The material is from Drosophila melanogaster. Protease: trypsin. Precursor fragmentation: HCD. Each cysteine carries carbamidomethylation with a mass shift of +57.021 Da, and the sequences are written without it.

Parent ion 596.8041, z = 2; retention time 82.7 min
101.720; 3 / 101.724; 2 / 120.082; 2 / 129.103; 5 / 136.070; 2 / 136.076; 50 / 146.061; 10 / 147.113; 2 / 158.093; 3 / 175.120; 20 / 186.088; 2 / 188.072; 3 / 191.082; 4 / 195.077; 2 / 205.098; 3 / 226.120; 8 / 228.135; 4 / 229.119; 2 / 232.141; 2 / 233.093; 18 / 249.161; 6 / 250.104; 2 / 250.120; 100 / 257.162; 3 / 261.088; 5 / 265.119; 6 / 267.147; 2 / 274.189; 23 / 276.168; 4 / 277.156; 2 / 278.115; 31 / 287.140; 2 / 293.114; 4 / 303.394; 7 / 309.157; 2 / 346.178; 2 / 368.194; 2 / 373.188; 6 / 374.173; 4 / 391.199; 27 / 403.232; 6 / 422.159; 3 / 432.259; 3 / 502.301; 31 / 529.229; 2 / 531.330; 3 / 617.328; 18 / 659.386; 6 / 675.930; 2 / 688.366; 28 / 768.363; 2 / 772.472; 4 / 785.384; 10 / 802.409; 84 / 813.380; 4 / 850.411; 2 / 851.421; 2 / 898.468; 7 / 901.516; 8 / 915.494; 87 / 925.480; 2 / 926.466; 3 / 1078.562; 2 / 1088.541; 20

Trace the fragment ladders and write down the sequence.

Given a precursor m/z of 596.8041 and a charge of 2+, the neutral mass equals 1191.594 Da.

In the y series, reading runs from the C-terminus and begins at water plus a proton (19.018):
y1 175.120: +156.102 = R
y2 274.189: +99.069 = V
y3 403.232: +129.043 = E
y4 502.301: +99.069 = V
y5 617.328: +115.027 = D
y6 688.366: +71.038 = A
y7 802.409: +114.043 = N
y8 915.494: +113.085 = L/I
y9 1078.562: +163.068 = Y
How far from the last y ion to MH+? 114.04 = N

b series from the N-terminal end, starting value H+ (1.007):
b2 278.115: +277.108 = tentatively N + Y, order unknown
b3 391.199: +113.084 = L/I

NYLNADVEVR is the matched peptide, and its calculated mass is 1191.588 Da. The mass differences alone cannot distinguish L from I.

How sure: 99%
Annotated peaks: imm. Y (136.076); y1-NH3 (158.093); y1 (175.120); int NA (186.088); int LN (228.135); int VE (229.119); int YL-CO (249.161); a2 (250.120); y2-NH3 (257.162); b2-NH3 (261.088); y2 (274.189); int YL (277.156); b2 (278.115); b3-H2O (373.188); b3-NH3 (374.173); b3 (391.199); y3 (403.232); y4 (502.301); y5 (617.328); y6 (688.366); y7-NH3 (785.384); y7 (802.409); y8-NH3 (898.468); y8 (915.494); y9 (1078.562)